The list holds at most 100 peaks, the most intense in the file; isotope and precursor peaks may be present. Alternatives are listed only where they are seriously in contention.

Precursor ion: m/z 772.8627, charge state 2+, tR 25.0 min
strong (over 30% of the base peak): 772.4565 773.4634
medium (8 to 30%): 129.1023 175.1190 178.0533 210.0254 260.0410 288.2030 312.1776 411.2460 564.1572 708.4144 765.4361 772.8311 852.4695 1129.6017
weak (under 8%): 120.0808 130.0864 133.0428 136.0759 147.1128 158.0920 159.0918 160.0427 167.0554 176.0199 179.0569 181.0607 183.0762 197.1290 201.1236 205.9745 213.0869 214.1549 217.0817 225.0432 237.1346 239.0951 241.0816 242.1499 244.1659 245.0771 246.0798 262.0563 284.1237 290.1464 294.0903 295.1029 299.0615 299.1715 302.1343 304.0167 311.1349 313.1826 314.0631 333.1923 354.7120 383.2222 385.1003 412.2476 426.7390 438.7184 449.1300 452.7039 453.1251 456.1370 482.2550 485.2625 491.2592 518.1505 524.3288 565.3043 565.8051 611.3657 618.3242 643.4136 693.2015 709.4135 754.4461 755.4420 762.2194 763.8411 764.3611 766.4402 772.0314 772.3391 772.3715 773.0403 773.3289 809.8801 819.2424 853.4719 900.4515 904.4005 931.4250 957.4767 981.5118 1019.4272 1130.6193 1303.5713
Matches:
#1 QLGC[+57.0215]EGPGQGEVWK | very likely
Modified residues: carbamidomethylation on C4
Monoisotopic mass: 1543.7089 Da
Precursor error: +1.2 ppm
Intensity explained: 8%
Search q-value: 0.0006
Protein: Alsin (ALS2, Q96Q42)
Protein positions: 1303-1316
Stretches of unproven order: Q1-L2, C4-E5, P7-Q9, G10-V12
Explained peaks: y1-H2O 129.10, y1 147.11, y1-NH3 130.09, a2 214.15, y8 900.45, y9 957.48, b3 299.17, b2 242.15, imm(W) 159.09, y2 333.19, y5 618.32, y12 1303.57, imm(C(cam)) 133.04

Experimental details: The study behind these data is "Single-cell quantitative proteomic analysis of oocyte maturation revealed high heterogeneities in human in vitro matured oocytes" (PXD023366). Sample from Homo sapiens. The sample: material: oocyte (single cell); time: metaphase II; treatment: in vitro maturation. Cleavage enzyme: trypsin. Data were collected with HCD fragmentation on Q Exactive HF.